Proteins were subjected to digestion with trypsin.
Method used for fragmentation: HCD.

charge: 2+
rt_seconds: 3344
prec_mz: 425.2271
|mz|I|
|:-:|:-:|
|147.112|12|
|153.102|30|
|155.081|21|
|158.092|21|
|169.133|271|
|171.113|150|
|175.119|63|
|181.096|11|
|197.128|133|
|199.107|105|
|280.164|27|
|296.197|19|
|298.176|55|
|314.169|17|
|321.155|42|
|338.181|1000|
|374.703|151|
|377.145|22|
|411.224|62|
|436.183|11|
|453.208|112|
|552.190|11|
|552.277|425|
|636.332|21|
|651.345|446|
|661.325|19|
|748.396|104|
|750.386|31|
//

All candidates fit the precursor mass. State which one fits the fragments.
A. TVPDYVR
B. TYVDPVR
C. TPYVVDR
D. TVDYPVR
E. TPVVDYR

E.

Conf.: 99%
What each peak is: 338.181 = y2, 651.345 = y5, 552.277 = y4, 169.133 = internal PV-CO, 374.703 = y6++, 171.113 = a2, 197.128 = internal PV, 453.208 = y3, 199.107 = b2, 748.396 = y6, 175.119 = y1, 411.224 = internal PVVD, 298.176 = b3, 321.155 = y2-NH3, 280.164 = b3-H2O, 158.092 = y1-NH3, 296.197 = internal PVV, 314.169 = internal VVD, 436.183 = y3-NH3, 181.096 = b2-H2O